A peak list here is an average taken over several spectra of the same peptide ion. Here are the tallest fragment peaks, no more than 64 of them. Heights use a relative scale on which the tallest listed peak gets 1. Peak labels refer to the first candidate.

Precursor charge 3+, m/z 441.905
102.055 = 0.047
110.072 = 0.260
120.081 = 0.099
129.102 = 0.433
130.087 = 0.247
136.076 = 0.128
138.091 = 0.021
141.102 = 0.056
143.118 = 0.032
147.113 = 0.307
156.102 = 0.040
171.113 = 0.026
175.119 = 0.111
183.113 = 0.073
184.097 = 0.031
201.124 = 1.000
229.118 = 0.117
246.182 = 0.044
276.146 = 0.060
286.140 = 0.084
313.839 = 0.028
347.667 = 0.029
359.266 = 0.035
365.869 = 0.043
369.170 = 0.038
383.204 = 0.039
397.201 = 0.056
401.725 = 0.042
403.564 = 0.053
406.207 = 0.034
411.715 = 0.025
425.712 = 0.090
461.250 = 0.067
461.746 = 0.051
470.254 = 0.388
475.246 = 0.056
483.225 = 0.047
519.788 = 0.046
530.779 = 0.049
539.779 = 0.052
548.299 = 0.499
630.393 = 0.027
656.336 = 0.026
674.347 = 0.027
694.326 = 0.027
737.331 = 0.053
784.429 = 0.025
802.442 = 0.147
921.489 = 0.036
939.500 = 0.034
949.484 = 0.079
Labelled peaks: 110.072 imm H | 129.102 y1-H2O | 130.087 y1-NH3 | 143.118 internal LG-CO | 147.113 y1 | 171.113 internal LG | 201.124 a2 | 229.118 b2 | 246.182 y2 | 286.140 b3 | 359.266 y3 | 365.869 y10^3+ | 401.725 y7^2+ | 403.564 y11^3+ | 425.712 b8^2+ | 461.250 y8-H2O^2+ | 461.746 y8-NH3^2+ | 470.254 y8^2+ | 483.225 b9^2+ | 519.788 y9^2+ | 548.299 y10^2+ | 630.393 y5 | 784.429 y7-H2O | 802.442 y7 | 921.489 y8-H2O | 939.500 y8
Ranking:
1. DLGVHGDRDLVK 0.99
Modifications: none | Monoisotopic mass: 1322.6943 Da | Explained intensity: 76% | Residues the ladder does not order: G6-D7

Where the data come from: The biological source of the sample is Escherichia coli. Precursors were fragmented using HCD.